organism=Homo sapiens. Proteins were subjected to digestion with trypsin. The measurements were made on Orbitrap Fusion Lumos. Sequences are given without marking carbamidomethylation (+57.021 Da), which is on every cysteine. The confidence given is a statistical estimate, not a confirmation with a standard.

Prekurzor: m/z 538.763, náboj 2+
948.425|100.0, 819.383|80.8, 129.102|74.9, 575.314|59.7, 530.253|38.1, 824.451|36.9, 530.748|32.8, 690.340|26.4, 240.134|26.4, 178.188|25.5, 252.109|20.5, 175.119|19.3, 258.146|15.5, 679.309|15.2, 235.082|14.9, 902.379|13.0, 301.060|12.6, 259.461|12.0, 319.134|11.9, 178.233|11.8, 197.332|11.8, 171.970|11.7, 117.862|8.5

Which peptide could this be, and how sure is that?
#1 KEEDGTLER [0.99]

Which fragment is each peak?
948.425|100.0 y8, 819.383|80.8 y7, 129.102|74.9 unknown, 575.314|59.7 y5, 530.253|38.1 prec-NH3++, 824.451|36.9 unknown, 530.748|32.8 unknown, 690.340|26.4 y6, 240.134|26.4 b2-H2O, 178.188|25.5 unknown, 252.109|20.5 unknown, 175.119|19.3 y1, 258.146|15.5 b2, 679.309|15.2 unknown, 235.082|14.9 unknown, 902.379|13.0 unknown, 301.060|12.6 unknown, 259.461|12.0 unknown, 319.134|11.9 unknown, 178.233|11.8 unknown, 197.332|11.8 unknown, 171.970|11.7 unknown, 117.862|8.5 unknown

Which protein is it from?
Sodium- and chloride-dependent GABA transporter 2 (SLC6A13, Q9NSD5), residues 24 to 32.

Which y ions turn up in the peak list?
y1, y5, y6, y7 and y8.

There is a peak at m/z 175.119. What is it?
m/z 175.119 = y1; the last residue (R), charge 1+.

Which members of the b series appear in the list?
b2.